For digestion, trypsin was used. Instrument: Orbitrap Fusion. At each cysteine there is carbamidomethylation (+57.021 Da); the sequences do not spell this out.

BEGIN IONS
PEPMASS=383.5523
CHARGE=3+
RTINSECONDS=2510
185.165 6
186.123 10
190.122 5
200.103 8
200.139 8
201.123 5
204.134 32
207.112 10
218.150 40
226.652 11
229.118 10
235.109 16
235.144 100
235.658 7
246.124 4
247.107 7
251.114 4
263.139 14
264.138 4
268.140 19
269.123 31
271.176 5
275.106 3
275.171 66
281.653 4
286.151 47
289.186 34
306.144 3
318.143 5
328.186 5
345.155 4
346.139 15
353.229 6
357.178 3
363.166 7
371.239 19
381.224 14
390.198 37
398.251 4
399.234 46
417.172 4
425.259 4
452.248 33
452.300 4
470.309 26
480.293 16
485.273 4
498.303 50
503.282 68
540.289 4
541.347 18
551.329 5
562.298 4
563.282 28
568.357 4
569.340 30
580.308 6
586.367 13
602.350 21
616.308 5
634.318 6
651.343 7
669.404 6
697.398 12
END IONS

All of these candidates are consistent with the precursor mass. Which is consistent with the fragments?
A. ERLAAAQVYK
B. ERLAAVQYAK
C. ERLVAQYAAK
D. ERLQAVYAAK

C

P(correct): 0.99
Interpreted peaks: 218.15 y2+; 289.19 y3+; 452.25 y4+; 580.31 y5+; 651.34 y6+; 286.15 b2+; 399.23 b3+; 498.30 b4+; 569.34 b5+; 697.40 b6+; 200.14 y2-H2O+; 201.12 y2-NH3+; 271.18 y3-H2O+; 563.28 y5-NH3+; 634.32 y6-NH3+; 268.14 b2-H2O+; 269.12 b2-NH3+; 381.22 b3-H2O+; 480.29 b4-H2O+; 551.33 b5-H2O+; 371.24 a3+; 470.31 a4+; 541.35 a5+; 669.40 a6+; 200.10 int(AQ); 207.11 int(YA-CO); 235.11 int(YA); 306.14 int(YAA); 363.17 int(AQY)